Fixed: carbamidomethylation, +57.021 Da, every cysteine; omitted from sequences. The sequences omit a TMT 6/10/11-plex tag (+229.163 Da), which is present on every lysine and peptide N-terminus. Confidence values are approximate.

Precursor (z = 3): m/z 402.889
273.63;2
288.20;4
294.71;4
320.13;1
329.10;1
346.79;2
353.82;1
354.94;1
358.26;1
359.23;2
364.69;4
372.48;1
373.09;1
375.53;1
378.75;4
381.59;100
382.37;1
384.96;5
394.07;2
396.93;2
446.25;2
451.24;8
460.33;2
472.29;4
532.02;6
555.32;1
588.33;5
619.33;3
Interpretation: ELM[Oxidation]HYLR
Probability: 0.99
Calculated mass: 1205.6430 Da | Intensity explained: 20% | Backbone bonds with an ion: 4 of 6 | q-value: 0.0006 | Source protein: Condensin-2 complex subunit D3 (NCAPD3, P42695) | Residues: 1222-1228 | Observed mass: 1205.645 Da
Peak identities:
ion	m/z
y2	288.20
y3	451.24
y4	588.33
y4 2+	294.71
b2	472.29
b3	619.33
b4 2+	378.75
b5 2+	460.33

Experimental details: The sample was taken from Homo sapiens. Digested with trypsin. MS2 spectra: CID, acquired on Orbitrap Fusion Lumos. Fragments were measured at unit resolution, so match them within 0.5 m/z.